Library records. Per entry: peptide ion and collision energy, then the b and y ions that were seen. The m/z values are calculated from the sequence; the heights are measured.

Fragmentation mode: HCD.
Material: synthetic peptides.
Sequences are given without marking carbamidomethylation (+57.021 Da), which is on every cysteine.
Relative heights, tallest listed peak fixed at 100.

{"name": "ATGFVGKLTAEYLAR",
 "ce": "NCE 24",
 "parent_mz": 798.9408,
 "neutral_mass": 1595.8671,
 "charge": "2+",
 "peak_list": [[173.092, 9, "b2"], [175.119, 19, "y1"], [230.114, 6, "b3"], [246.156, 10, "y2"], [359.240, 7, "y3"], [377.182, 59, "b4"], [476.250, 44, "b5"], [522.303, 26, "y4"], [532.809, 7, "y9^2"], [533.272, 10, "b6"], [561.319, 23, "y10^2"], [610.854, 47, "y11^2"], [619.824, 2, "b12^2"], [651.346, 14, "y5"], [661.367, 23, "b7"], [684.388, 21, "y12^2"], [712.898, 72, "y13^2"], [722.383, 25, "y6"], [763.422, 28, "y14^2"], [774.451, 43, "b8"], [823.431, 76, "y7"], [875.499, 11, "b9"], [936.515, 77, "y8"], [1064.610, 20, "y9"], [1075.578, 9, "b11"], [1121.631, 100, "y10"], [1220.700, 30, "y11"], [1238.642, 3, "b12"], [1351.726, 4, "b13"], [1422.763, 3, "b14"], [1424.790, 4, "y13"]]}

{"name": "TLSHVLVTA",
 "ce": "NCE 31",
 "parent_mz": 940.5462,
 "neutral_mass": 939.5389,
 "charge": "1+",
 "peak_list": [[439.230, 53, "b4"], [538.298, 100, "b5"], [651.382, 69, "b6"], [750.451, 26, "b7"]]}

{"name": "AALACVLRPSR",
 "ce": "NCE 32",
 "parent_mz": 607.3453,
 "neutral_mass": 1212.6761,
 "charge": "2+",
 "peak_list": [[143.081, 28, "b2"], [175.119, 69, "y1"], [256.166, 89, "b3"], [327.203, 30, "b4"], [359.204, 100, "y3"], [444.248, 19, "y7^2"], [479.766, 33, "y8^2"], [487.233, 10, "b5"], [515.305, 12, "y4"], [536.308, 54, "y9^2"], [571.827, 32, "y10^2"], [586.302, 24, "b6"], [628.389, 17, "y5"], [699.386, 7, "b7"], [727.457, 14, "y6"], [855.487, 55, "b8"], [887.488, 23, "y7"], [958.525, 20, "y8"], [1039.572, 36, "b10"]]}

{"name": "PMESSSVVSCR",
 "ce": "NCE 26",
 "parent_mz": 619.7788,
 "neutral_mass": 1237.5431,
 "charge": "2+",
 "peak_list": [[175.119, 2, "y1"], [229.101, 46, "b2"], [335.150, 4, "y2"], [358.143, 33, "b3"], [422.182, 21, "y3"], [445.175, 13, "b4"], [505.732, 1, "y9^2"], [521.250, 25, "y4"], [532.207, 5, "b5"], [571.252, 4, "y10^2"], [619.239, 3, "b6"], [707.350, 25, "y6"], [718.308, 4, "b7"], [794.383, 27, "y7"], [817.376, 5, "b8"], [881.415, 57, "y8"], [1010.457, 100, "y9"], [1141.498, 30, "y10"]]}

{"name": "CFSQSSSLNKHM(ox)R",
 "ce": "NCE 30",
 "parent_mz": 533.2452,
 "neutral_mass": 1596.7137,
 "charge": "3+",
 "peak_list": [[175.119, 12, "y1"], [294.158, 3, "y4^2"], [308.106, 16, "b2"], [322.154, 5, "y2"], [395.138, 6, "b3"], [459.213, 8, "y3"], [494.753, 6, "y8^2"], [538.269, 28, "y9^2"], [587.308, 5, "y4"], [602.299, 13, "y10^2"], [645.815, 100, "y11^2"], [701.351, 8, "y5"], [719.349, 16, "y12^2"], [814.435, 3, "y6"], [901.467, 3, "y7"], [988.499, 3, "y8"], [1075.531, 6, "y9"]]}

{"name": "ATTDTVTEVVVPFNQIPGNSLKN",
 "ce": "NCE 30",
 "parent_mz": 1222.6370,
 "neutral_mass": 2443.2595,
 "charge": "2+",
 "peak_list": [[173.092, 2, "b2"], [261.156, 5, "y2"], [374.240, 1, "y3"], [389.167, 4, "b4"], [461.272, 3, "y4"], [490.214, 6, "b5"], [575.315, 1, "y5"], [589.283, 9, "b6"], [632.336, 2, "y6"], [690.330, 3, "b7"], [729.389, 100, "y7"], [819.373, 8, "b8"], [842.473, 6, "y8"], [918.441, 11, "b9"], [970.532, 2, "y9"], [1017.510, 6, "b10"], [1084.575, 3, "y10"], [1116.578, 2, "b11"], [1328.696, 37, "y12"], [1427.764, 9, "y13"], [1526.833, 6, "y14"], [1625.901, 2, "y15"], [1754.944, 1, "y16"], [1855.991, 1, "y17"]]}

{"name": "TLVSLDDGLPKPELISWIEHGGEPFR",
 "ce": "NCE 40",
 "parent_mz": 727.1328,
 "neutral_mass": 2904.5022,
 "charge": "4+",
 "peak_list": [[175.119, 37, "y1"], [215.139, 100, "b2"], [314.207, 7, "b3"], [322.187, 7, "y2"], [400.196, 23, "y7^2"], [419.240, 32, "y3"], [464.717, 7, "y8^2"], [521.259, 5, "y9^2"], [605.304, 12, "y5"], [614.299, 6, "y10^2"], [632.332, 6, "y16^3"], [657.815, 7, "y11^2"], [662.326, 46, "y6"], [799.385, 36, "y7"], [883.947, 26, "y15^2"], [928.427, 30, "y8"], [989.548, 5, "b18^2"], [996.521, 12, "y17^2"], [1041.511, 20, "y9"], [1227.591, 9, "y10"], [1314.623, 22, "y11"], [1427.707, 6, "y12"], [1766.886, 9, "y15"]]}

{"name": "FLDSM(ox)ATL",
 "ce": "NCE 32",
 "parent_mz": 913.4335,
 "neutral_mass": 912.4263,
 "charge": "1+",
 "peak_list": [[132.102, 4, "y1"], [261.160, 91, "b2"], [304.187, 6, "y3"], [376.187, 100, "b3"], [451.222, 9, "y4"], [463.219, 51, "b4"], [538.254, 6, "y5"], [610.254, 25, "b5"], [681.291, 14, "b6"], [782.339, 6, "b7"]]}

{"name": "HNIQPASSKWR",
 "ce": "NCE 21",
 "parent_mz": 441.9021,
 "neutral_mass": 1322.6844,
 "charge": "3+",
 "peak_list": [[175.119, 4, "y1"], [245.150, 2, "y3^2"], [247.130, 27, "b4^2"], [252.109, 20, "b2"], [288.666, 8, "y4^2"], [295.656, 44, "b5^2"], [331.174, 15, "b6^2"], [332.182, 14, "y5^2"], [361.198, 11, "y2"], [365.193, 11, "b3"], [374.690, 6, "b7^2"], [416.227, 56, "y7^2"], [480.257, 4, "y8^2"], [489.293, 7, "y3"], [493.252, 100, "b4"], [536.799, 16, "y9^2"], [575.294, 1, "b10^2"], [576.325, 23, "y4"], [593.820, 49, "y10^2"], [661.342, 10, "b6"], [663.357, 95, "y5"], [734.394, 13, "y6"], [748.374, 4, "b7"], [831.447, 40, "y7"], [835.406, 2, "b8"], [959.506, 3, "y8"]]}

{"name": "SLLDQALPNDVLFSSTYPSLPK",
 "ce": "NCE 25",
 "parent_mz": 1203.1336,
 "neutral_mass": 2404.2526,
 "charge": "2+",
 "peak_list": [[147.113, 2, "y1"], [201.123, 5, "b2"], [244.166, 22, "y2"], [314.207, 3, "b3"], [357.250, 2, "y3"], [429.234, 7, "b4"], [444.282, 2, "y4"], [541.334, 46, "y5"], [557.293, 8, "b5"], [628.330, 53, "b6"], [704.398, 7, "y6"], [741.414, 45, "b7"], [805.445, 4, "y7"], [832.930, 8, "y15^2"], [889.472, 5, "y16^2"], [892.477, 7, "y8"], [979.509, 11, "y9"], [989.020, 2, "y18^2"], [1126.578, 12, "y10"], [1166.605, 4, "b11"], [1239.662, 13, "y11"], [1279.689, 2, "b12"], [1338.730, 4, "y12"], [1426.758, 2, "b13"], [1453.757, 2, "y13"], [1567.800, 2, "y14"], [1664.853, 100, "y15"], [1777.937, 13, "y16"], [1848.974, 5, "y17"]]}

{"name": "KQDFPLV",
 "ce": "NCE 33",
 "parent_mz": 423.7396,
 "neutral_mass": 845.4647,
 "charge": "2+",
 "peak_list": [[118.086, 40, "y1"], [231.170, 7, "y2"], [257.161, 3, "b2"], [308.658, 3, "b5^2"], [328.223, 4, "y3"], [365.200, 2, "b6^2"], [372.188, 10, "b3"], [519.256, 100, "b4"], [616.309, 7, "b5"], [729.393, 12, "b6"]]}

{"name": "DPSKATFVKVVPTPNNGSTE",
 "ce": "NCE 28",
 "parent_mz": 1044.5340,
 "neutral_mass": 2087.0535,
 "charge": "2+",
 "peak_list": [[148.060, 6, "y1"], [213.087, 10, "b2"], [300.119, 11, "b3"], [428.214, 20, "b4"], [499.251, 18, "b5"], [507.205, 6, "y5"], [600.299, 13, "b6"], [718.300, 84, "y7"], [747.367, 12, "b7"], [791.435, 5, "b15^2"], [819.348, 7, "y8"], [846.436, 25, "b8"], [848.457, 10, "b16^2"], [876.968, 13, "b17^2"], [894.978, 11, "y17^2"], [916.401, 100, "y9"], [920.484, 16, "b18^2"], [938.494, 11, "y18^2"], [971.007, 26, "b19^2"], [974.531, 10, "b9"], [987.021, 66, "y19^2"], [1015.469, 31, "y10"], [1073.599, 28, "b10"], [1114.537, 5, "y11"], [1172.667, 76, "b11"], [1242.632, 16, "y12"], [1341.701, 16, "y13"], [1370.768, 17, "b13"], [1488.769, 11, "y14"], [1589.817, 10, "y15"], [1660.854, 10, "y16"]]}